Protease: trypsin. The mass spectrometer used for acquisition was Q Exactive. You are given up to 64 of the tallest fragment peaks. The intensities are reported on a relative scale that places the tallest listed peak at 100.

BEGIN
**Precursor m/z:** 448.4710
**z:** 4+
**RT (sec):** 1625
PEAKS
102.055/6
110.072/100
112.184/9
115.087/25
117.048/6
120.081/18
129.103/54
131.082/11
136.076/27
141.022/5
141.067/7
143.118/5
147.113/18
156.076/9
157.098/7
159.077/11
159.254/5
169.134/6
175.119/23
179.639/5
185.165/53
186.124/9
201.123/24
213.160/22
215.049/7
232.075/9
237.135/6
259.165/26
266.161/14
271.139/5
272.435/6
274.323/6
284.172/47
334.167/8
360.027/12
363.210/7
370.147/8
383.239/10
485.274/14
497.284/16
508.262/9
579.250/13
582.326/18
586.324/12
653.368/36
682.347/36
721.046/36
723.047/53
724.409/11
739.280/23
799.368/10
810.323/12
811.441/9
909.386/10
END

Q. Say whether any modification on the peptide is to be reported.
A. Yes, it bears carbamidomethylation on C2.

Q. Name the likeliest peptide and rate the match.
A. AC[Carbamidomethyl]GEHPSAVASAGVNVHK
Estimated probability: 0.99

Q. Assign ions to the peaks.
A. y1 at 147.113, y2 at 284.172, y3 at 383.239, y4 at 497.284, y6 at 653.368, y7 at 724.409, y8 at 811.441, b2 at 232.075, b7 at 739.280, b7^2 at 370.147, b8 at 810.323, b9 at 909.386, y1-H2O at 129.103, y2-H2O at 266.161, internal GVN at 271.139, Imm-E at 102.055, Imm-H at 110.072